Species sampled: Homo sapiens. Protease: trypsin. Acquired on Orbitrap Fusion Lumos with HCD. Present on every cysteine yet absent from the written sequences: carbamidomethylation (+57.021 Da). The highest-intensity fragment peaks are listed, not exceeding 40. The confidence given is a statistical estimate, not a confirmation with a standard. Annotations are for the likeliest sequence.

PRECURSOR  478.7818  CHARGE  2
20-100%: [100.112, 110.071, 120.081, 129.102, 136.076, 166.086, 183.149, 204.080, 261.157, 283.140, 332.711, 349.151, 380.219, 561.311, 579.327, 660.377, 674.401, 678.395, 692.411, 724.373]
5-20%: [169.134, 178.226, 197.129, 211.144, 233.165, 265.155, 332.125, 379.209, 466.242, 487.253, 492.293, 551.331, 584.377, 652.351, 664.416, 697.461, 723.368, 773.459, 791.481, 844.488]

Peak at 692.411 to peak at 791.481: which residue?
Measured gap 99.070 versus residue mass 99.068: a match to valine (V).

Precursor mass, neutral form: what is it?
With 1.00728 as the proton mass, (m/z − 1.00728) × 2 = 955.549 Da.

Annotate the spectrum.
166.086 (y1 +F); 265.155 (y2 +V); 492.293 (b5); 579.327 (b6 +S); 692.411 (b7 +I); 791.481 (b8 +V); 561.311 (b6-H2O); 674.401 (b7-H2O); 551.331 (a6); 664.416 (a7); 379.209 (internal GALH); 110.071 (imm(H)); 120.081 (imm(F))

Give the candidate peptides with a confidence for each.
1. IGALHSIVF: highly likely, 85%
2. IGAHLSIVF: less likely, 10%
The peaks leave doubt about the order of one residue pair.